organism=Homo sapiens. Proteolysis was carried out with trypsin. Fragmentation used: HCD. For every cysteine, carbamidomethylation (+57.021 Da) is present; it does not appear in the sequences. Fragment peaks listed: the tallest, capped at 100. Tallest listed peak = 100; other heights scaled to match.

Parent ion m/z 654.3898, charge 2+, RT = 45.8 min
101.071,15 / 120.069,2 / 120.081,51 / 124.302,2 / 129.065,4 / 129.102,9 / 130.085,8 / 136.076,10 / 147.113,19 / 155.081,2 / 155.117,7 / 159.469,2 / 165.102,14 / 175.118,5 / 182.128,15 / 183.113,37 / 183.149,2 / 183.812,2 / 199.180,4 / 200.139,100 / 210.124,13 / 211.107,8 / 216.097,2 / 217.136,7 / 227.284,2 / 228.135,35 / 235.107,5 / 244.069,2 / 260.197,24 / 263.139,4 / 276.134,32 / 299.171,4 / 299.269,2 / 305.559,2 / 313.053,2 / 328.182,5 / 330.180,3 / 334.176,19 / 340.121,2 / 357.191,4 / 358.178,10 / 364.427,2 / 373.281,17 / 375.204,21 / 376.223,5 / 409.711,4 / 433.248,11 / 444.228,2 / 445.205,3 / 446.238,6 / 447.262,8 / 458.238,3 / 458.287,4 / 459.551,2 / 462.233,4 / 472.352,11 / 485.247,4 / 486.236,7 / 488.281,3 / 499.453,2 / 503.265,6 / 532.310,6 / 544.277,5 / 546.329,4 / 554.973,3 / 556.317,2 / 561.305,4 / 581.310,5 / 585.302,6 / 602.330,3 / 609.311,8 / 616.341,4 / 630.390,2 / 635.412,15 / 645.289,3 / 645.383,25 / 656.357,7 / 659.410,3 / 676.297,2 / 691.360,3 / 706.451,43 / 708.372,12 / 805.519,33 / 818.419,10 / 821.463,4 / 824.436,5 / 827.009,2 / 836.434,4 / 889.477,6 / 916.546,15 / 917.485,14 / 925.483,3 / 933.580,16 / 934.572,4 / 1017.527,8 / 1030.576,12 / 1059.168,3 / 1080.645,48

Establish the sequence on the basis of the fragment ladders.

For precursor m/z 654.3898 and charge 2+: neutral mass 1306.765 Da.

y ladder, starting at 19.018 for water plus a proton, read from the C-terminus:
y1 147.113: +128.095 = K
y2 260.197: +113.084 = L/I
y3 373.281: +113.084 = L/I
y4 472.352: +99.071 = V
y5 635.412: +163.060 = Y
y6 706.451: +71.039 = A
y7 805.519: +99.068 = V
y8 933.580: +128.061 = Q
y9 1080.645: +147.065 = F
Between the last y ion and the whole peptide (MH+): 227.13 = a gap consistent with A + R, or L/I + N, or Q + V

With a proton (1.007) as the starting point, the b ladder from the N-terminus reads:
b2 228.135: +227.128 = a gap consistent with A + R, or L/I + N, or Q + V
b3 375.204: +147.069 = F
b4 503.265: +128.061 = Q
b5 602.330: +99.065 = V
b7 836.434: +234.104 = a gap consistent with A + Y, or F + S, or H + P

From these steps alone: [227.128 Da]FQVAYVLLK. L stands for leucine or isoleucine, which have the same mass.

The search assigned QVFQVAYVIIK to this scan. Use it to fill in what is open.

227.128: QV, 227.127 by calculation
Peptide mass: 1306.765 Da (calculated).

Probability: 0.99
Explained peaks: a2 at 200.139 | immonium F at 120.081 | y9 at 1080.645 | y6 at 706.451 | b2 at 228.135 | y7 at 805.519 | int FQ at 276.134 | precursor-H2O(2+) at 645.383 | y2 at 260.197 | b3 at 375.204 | y1 at 147.113 | int VAY at 334.176 | y3 at 373.281 | y8 at 933.580 | a1 at 101.071 | y5 at 635.412 | y8-NH3 at 916.546 | b8-H2O at 917.485 | b2-H2O at 210.124 | b9-H2O at 1030.576 | y4 at 472.352 | int VAYV at 433.248 | b7-H2O at 818.419 | b3-NH3 at 358.178 | immonium Y at 136.076 | y1-H2O at 129.102 | int AYVI at 447.262 | b2-NH3 at 211.107 | y1-NH3 at 130.085 | b4-NH3 at 486.236 | b5-NH3 at 585.302 | int FQVA at 446.238 | y9-NH3(2+) at 532.310 | b4 at 503.265 | int YVI at 376.223 | int AY at 235.107 | b3-H2O at 357.191 | int QVAY at 462.233 | b4-H2O at 485.247 | b7 at 836.434 | int QVA at 299.171 | int YV at 263.139 | b5 at 602.330